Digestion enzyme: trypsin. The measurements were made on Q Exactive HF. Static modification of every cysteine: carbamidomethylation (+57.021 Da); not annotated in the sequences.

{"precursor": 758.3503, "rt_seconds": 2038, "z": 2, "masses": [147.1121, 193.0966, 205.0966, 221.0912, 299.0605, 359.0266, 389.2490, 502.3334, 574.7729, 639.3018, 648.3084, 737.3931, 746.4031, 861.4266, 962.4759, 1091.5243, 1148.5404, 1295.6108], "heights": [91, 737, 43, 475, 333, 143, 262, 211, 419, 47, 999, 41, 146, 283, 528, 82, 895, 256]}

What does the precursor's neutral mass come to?
Mass (neutral) 1514.686 Da, computed as (m/z − 1.00728) × 2.

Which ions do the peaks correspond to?
y1 147.1121; y3 389.2490; y4 502.3334; y6 746.4031; y7 861.4266; y8 962.4759; y9 1091.5243; y10 1148.5404; y10²⁺ 574.7729; y11 1295.6108; y11²⁺ 648.3084; b2 221.0912; y11-H2O²⁺ 639.3018; a2 193.0966; internal FG 205.0966

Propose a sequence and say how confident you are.
GYFGETDEDINKK (0.99)

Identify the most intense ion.
The peak at m/z 648.3084 is y11²⁺: the last 11 residues (FGETDEDINKK), charge 2+.

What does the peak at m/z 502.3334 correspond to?
mz=502.3334; ion=y4; description=the last 4 residues (INKK), charge 1+